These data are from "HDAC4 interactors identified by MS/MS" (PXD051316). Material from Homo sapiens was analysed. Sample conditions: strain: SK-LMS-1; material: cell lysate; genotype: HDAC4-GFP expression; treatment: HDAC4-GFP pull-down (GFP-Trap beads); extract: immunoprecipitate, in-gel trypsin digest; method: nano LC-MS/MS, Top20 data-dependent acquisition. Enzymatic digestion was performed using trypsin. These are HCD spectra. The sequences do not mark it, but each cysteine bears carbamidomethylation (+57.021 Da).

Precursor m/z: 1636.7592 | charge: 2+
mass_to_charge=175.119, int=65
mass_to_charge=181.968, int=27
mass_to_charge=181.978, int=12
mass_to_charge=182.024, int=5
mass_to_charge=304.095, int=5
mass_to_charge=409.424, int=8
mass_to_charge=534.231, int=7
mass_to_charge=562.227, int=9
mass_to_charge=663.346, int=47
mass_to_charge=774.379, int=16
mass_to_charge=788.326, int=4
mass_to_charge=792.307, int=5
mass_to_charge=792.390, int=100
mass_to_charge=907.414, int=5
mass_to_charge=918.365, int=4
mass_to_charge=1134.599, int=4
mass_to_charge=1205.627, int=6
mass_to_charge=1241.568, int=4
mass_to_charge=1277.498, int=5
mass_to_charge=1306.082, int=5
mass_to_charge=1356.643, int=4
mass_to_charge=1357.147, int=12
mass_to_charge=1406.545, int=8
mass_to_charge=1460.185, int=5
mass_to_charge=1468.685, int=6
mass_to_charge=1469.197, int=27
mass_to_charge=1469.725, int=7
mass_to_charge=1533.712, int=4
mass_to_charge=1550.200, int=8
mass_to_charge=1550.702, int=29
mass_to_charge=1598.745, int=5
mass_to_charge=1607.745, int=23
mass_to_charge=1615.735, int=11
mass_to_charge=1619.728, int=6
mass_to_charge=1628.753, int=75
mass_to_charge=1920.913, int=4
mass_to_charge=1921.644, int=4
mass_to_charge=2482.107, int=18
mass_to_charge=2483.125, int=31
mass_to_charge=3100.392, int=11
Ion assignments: 175.119 -> y1 +R | 663.346 -> y5 | 792.390 -> y6 +E | 907.414 -> y7 +D | 1469.725 -> y12 | 562.227 -> b5 | 788.326 -> b7 +PE | 774.379 -> y6-H2O | 534.231 -> a5
ID: [-17.0265]-QPESHPEETEEELREHQALLDEPYLDR (90%)
Mods: cyclisation to pyroglutamate on the N-terminus
Calculated monoisotopic mass: 3271.4905 Da
Matched intensity: 41%
Source protein: Histone deacetylase 4 (HDAC4, P56524)
Position in protein: 517-543
Organism: Homo sapiens
Measured neutral mass: 3271.504 Da